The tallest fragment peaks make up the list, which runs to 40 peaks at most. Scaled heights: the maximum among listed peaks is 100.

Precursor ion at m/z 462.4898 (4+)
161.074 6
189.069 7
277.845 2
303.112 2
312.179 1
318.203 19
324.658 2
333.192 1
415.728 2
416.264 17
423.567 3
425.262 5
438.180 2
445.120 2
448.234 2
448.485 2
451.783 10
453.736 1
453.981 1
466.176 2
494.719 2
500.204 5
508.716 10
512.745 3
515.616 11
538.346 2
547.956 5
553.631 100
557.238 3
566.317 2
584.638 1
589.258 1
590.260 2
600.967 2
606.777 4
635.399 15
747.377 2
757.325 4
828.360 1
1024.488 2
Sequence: GMNYLHNDAPVPIIHR, 99%
Mods: none | Molecular formula: C82H127N25O22S | Monoisotopic mass: 1845.9308 Da | Precursor mass error: -0.4 ppm | Bonds covered: 13 of 15 | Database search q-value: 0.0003 | Protein: Mitogen-activated protein kinase kinase kinase 10 (Map3k10, Q66L42) | Protein's organism: Mus musculus | Measured neutral mass: 1845.930 Da | Order not shown by the fragments: N7-D8, H15-R16
Peak labels: 312.179 y2, 425.262 y3, 538.346 y4, 635.399 y5, 318.203 y5(2+), 416.264 y7(2+), 277.845 y7(3+), 451.783 y8(2+), 566.317 y10(2+), 423.567 y11(3+), 515.616 y13(3+), 553.631 y14(3+), 448.234 y15(4+), 189.069 b2, 303.112 b3, 466.176 b4, 508.716 b9(2+), 557.238 b10(2+), 606.777 b11(2+), 500.204 b9-NH3(2+), 161.074 a2, 438.180 a4, 448.485 y15(4+)+i

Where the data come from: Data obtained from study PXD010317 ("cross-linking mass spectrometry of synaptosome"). The sample under study is from Mus musculus. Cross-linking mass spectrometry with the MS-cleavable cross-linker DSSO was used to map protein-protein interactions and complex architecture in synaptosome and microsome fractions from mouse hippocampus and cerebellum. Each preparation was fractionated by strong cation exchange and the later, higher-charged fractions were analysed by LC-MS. Protein cleavage by trypsin. The mass spectrometer used was LTQ Orbitrap Elite, with CID as the fragmentation method.